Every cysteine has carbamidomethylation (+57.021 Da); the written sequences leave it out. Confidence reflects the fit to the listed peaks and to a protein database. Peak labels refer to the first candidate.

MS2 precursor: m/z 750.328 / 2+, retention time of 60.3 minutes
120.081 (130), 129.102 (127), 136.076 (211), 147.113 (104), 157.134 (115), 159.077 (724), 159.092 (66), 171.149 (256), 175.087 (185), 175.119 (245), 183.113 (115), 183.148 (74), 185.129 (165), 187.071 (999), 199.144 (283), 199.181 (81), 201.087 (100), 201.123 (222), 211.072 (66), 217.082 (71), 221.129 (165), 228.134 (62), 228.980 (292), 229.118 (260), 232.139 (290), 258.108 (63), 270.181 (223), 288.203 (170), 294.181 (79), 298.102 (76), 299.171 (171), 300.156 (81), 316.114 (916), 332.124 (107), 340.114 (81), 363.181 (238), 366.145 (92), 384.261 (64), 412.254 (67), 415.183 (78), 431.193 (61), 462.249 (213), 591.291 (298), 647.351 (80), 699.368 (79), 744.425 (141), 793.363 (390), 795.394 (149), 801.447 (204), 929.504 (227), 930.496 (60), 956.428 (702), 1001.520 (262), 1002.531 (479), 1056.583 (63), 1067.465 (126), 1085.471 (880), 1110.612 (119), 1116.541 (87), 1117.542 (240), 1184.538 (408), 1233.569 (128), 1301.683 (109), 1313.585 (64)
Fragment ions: 175.119 y1 +R, 232.139 y2 +G, 363.181 y3 +M, 462.249 y4 +V, 591.291 y5 +E, 793.363 y6 +W[Oxidation], 956.428 y7 +Y, 1085.471 y8 +E, 1184.538 y9 +V, 1313.585 y10 +E, 187.071 b2 +DA, 316.114 b3 +E, 415.183 b4 +V, 1067.465 y8-H2O, 298.102 b3-H2O, 159.077 a2, 201.087 internal-AE, 201.123 internal-EV-CO, 229.118 internal-EV, 300.156 internal-AEV, 332.124 internal-W[Oxidation]E, 366.145 internal-YW[Oxidation], 431.193 internal-W[Oxidation]EV, 136.076 imm. Y, 159.092 imm. W
Match: DAEVEYW[Oxidation]EVMGR
Probability correct: 99%
PTMs: oxidation on W7
Formula: C65H94N16O23S
Observed mass: 1498.641 Da

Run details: Sample conditions: organism: Metallosphaera javensis; material: whole cells; treatment: none (host monoculture). Proteolysis: trypsin. The fragmentation method was HCD, and the measurements were made on Orbitrap Exploris 480.